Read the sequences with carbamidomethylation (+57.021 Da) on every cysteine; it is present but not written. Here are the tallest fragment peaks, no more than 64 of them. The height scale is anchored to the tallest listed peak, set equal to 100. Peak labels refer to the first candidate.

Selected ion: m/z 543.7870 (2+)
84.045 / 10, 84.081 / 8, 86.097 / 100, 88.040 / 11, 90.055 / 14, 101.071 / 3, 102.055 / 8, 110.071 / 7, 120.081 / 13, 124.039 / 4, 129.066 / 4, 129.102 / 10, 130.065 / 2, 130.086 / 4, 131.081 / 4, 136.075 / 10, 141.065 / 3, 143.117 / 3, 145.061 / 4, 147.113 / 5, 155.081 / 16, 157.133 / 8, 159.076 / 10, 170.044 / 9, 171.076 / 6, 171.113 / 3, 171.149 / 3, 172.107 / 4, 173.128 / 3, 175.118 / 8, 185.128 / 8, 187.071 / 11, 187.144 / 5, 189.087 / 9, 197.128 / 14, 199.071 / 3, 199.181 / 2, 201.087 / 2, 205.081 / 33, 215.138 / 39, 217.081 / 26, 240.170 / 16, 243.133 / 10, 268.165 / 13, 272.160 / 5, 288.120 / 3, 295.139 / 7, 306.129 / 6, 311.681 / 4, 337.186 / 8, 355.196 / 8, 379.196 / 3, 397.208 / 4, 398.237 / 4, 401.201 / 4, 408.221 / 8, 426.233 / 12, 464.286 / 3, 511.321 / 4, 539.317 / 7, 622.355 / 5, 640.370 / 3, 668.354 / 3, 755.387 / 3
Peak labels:
imm E-H2O: 84.045
imm L/I: 86.097
imm D: 88.040
y1: 90.055
a1: 102.055
SA-CO internal: 131.081
SA-H2O internal: 141.065
GI-CO internal: 143.117
PG internal: 155.081
AL-CO internal: 157.133
SA internal: 159.076
GI internal: 171.113
AL internal: 185.128
y2-H2O: 187.071
TD-CO internal: 189.087
TD-H2O internal: 199.071
y2: 205.081
a2: 215.138
TD internal: 217.081
b2: 243.133
LPG internal: 268.165
ISA internal: 272.160
y3-H2O: 288.120
y3: 306.129
PGIS internal: 355.196
b4-H2O: 379.196
b4: 397.208
y4-H2O: 401.201
PGISA internal: 426.233
PGISAL internal: 539.317
a7: 640.370
b7: 668.354
Assignment: ELPGISALTDA
Confidence in the match: secure
Competing matches: nothing close
Modifications: none
Formula: C47H79N11O18
Calculated mass: 1085.5605 Da
Explained intensity: 68%
Taxon: Phaeocystis antarctica
Precursor neutral mass: 1085.559 Da
Residues whose order the peaks leave open: E1-L2, P3-G4, I5-A7

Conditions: Source species: Phaeocystis antarctica. Proteins were proteolysed with trypsin. Source instrument: Q Exactive.